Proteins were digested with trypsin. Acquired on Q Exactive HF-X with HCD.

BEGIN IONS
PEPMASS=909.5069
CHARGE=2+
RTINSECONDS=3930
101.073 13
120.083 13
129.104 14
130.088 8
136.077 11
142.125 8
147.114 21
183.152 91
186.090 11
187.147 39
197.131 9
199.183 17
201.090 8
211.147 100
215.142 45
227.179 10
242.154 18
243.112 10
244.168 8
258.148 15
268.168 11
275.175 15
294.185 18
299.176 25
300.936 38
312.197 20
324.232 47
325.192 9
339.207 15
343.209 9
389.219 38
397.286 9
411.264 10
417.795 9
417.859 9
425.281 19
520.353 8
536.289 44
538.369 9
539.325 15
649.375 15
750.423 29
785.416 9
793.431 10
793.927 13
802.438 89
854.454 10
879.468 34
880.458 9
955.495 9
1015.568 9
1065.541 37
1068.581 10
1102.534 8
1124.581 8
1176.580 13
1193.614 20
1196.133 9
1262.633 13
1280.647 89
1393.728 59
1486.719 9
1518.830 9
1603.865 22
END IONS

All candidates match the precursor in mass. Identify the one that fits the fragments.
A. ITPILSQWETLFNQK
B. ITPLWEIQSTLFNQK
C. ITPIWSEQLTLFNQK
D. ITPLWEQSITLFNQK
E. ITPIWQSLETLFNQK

ITPILSQWETLFNQK (A). Count of matched b and y ions: 18 for A, 13 for B, 14 for C, 14 for D and 14 for E.

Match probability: 99%
Fragment assignments:
m/z 101.073: immonium Q
m/z 120.083: immonium F
m/z 129.104: y1-H2O
m/z 130.088: y1-NH3
m/z 147.114: y1
m/z 183.152: internal PI-CO
m/z 187.147: a2
m/z 197.131: b2-H2O
m/z 199.183: internal IL-CO
m/z 211.147: internal PI
m/z 215.142: b2
m/z 227.179: internal IL
m/z 243.112: internal NQ
m/z 258.148: y2-NH3
m/z 275.175: y2
m/z 294.185: b3-H2O
m/z 312.197: b3
m/z 324.232: internal PIL
m/z 389.219: y3
m/z 397.286: a4
m/z 411.264: internal PILS
m/z 425.281: b4
m/z 520.353: b5-H2O
m/z 536.289: y4
m/z 538.369: b5
m/z 539.325: internal PILSQ
m/z 649.375: y5
m/z 750.423: y6
m/z 793.431: y13-H2O²⁺
m/z 793.927: y13-NH3²⁺
m/z 802.438: y13²⁺
m/z 879.468: y7
m/z 1065.541: y8
m/z 1068.581: b9
m/z 1176.580: y9-NH3
m/z 1193.614: y9
m/z 1262.633: y10-H2O
m/z 1280.647: y10
m/z 1393.728: y11
m/z 1603.865: y13